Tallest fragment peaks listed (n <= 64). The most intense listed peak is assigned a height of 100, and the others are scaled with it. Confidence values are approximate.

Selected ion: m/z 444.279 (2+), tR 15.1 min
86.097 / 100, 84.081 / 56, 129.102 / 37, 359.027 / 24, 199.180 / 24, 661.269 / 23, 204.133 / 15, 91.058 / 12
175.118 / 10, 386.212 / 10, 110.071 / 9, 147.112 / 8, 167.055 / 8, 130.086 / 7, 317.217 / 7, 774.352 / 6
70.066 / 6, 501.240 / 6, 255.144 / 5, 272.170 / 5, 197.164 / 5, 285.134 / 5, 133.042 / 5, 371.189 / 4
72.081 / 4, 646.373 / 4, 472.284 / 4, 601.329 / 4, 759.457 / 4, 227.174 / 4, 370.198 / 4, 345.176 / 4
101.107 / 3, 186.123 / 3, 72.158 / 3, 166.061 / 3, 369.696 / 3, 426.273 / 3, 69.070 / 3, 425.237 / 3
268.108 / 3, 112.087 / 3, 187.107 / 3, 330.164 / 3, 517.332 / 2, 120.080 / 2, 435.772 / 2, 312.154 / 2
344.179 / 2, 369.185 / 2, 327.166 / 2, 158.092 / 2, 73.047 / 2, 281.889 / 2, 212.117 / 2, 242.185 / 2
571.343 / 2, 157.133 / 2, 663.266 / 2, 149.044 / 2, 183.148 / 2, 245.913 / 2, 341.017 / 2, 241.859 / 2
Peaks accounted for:
imm(V) 72.081
imm(K-17) 84.081
imm(L/I) 86.097
a1 101.107
y1-18 129.102
y1-17 130.086
y1 147.112
y2-18 186.123
y2-17 187.107
y2 204.133
b2 242.185
int. ETV-18 312.154
y3 317.217
int. ETV 330.164
int. LET 344.179
y5 517.332
b5 571.343
y6 646.373
y7 759.457
Candidate: KLETVIGK
Confidence in the match: 99%
Modifications: none
Molecular formula: C40H74N10O12
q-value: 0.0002
Source protein: ParB-like N-terminal domain-containing protein (NITMOv2_0036, A0A0K2G6C6)
Location: 93-100
Protein's organism: Nitrospira moscoviensis
Residues whose order the peaks leave open: T4-V5

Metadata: Species of origin: Nitrospira moscoviensis. Recorded for this sample: run type: fraction series; strain: M-1; genome: NZ_CP011801.1; material: cells; medium: NOB mineral salts medium with nitrite; setting: membrane bioreactor, steady state; extract: soluble protein fraction, high pH reversed-phase fractionated; fraction: high pH fraction 3. The peptides result from digestion with trypsin. Acquired on Q Exactive.